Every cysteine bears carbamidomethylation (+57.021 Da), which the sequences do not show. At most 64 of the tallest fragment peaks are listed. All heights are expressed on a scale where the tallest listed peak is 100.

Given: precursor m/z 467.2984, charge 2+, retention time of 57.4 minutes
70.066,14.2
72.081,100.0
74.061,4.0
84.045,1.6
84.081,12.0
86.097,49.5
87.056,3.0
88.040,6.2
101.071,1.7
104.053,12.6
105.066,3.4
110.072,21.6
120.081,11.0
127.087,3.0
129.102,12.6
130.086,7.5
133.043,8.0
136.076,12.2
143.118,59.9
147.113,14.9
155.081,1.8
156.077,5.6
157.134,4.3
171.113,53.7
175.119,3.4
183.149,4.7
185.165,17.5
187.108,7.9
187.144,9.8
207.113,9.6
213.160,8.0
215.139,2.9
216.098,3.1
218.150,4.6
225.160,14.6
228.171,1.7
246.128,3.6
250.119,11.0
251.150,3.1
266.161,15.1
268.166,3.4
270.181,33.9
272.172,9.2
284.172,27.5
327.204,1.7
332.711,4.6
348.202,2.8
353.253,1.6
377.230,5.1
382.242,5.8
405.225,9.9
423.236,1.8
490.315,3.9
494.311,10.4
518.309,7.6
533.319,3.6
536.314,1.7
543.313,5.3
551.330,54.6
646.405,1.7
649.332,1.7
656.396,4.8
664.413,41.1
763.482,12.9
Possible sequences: {"GLVLGPIHK": "99%"}
Modifications: none
Precursor mass error: +1.6 ppm
Matched intensity: 75%
Bonds covered: 6 of 8
Protein: Amino acid transporter heavy chain SLC3A2 (Slc3a2, P10852)
Taxon: Mus musculus
Order taken from the database: G1-L2, P6-I7
Annotation: {"70.066": "immonium P", "72.081": "immonium V", "84.081": "immonium K-NH3", "86.097": "immonium L/I", "110.072": "immonium H", "127.087": "internal-GP-CO", "129.102": "y1-H2O", "130.086": "y1-NH3", "143.118": "a2", "147.113": "y1", "155.081": "internal-GP", "171.113": "b2", "185.165": "internal-LV-CO", "213.160": "internal-LV", "251.150": "internal-IH", "266.161": "y2-H2O", "268.166": "internal-LGP", "270.181": "b3", "284.172": "y2", "332.711": "y6^2+", "348.202": "internal-PIH", "382.242": "y7^2+", "405.225": "internal-GPIH", "494.311": "y4", "551.330": "y5", "664.413": "y6", "763.482": "y7"}

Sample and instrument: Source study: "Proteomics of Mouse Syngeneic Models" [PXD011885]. The sample was obtained from Mus musculus. Digestion: trypsin. For these measurements the instrument was Q Exactive and fragmentation was done by HCD.